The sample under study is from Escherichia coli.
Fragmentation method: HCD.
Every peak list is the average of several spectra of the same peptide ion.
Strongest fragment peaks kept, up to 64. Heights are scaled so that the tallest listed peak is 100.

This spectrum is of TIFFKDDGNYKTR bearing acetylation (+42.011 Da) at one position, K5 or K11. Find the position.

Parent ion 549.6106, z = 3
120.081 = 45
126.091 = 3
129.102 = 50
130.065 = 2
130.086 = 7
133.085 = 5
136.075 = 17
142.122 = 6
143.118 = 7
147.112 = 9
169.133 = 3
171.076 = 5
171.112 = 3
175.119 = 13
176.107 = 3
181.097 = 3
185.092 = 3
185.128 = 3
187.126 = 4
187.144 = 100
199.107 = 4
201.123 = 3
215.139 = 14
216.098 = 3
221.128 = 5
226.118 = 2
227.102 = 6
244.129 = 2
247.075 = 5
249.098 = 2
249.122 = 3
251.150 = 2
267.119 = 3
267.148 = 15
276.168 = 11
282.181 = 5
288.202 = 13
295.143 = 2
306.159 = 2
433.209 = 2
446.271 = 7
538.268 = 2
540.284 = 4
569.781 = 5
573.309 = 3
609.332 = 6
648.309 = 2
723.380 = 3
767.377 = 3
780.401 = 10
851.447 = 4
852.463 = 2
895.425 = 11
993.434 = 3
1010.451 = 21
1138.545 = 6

y6 at 780.401, y7 at 895.425 and y8 at 1010.451 will fit K11 but will not fit K5. Site assignment: K11 (TIFFKDDGNYK[Acetyl]TR).

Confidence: 99%
Peak labels: 120.081: F immonium, 126.091: K(ac)-NH3 immonium, 136.075: Y immonium, 143.118: K(ac) immonium, 175.119: y1, 187.144: a2, 215.139: b2, 244.129: int. KD, 267.148: int. FF-CO, 276.168: y2, 295.143: int. FF, 446.271: y3, 538.268: int. FFKD, 569.781: y9++, 609.332: y4, 723.380: y5, 780.401: y6, 895.425: y7, 993.434: y8-NH3, 1010.451: y8, 1138.545: y9